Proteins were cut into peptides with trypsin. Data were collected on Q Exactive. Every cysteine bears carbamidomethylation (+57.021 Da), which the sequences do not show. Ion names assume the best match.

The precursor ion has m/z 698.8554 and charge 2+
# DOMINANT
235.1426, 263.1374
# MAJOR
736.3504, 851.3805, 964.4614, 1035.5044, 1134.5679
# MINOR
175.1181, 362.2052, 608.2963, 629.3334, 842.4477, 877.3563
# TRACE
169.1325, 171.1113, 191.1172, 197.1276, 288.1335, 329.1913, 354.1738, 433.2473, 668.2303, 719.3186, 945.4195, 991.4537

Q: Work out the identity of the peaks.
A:
235.1426: a2
263.1374: b2
1035.5044: y10
851.3805: y8
1134.5679: y11
736.3504: y7
964.4614: y9
362.2052: b3
608.2963: y6
175.1181: y1
171.1113: int(VA)

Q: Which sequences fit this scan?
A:
  YVVALDQGTTSSR 99%

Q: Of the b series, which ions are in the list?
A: b2 and b3.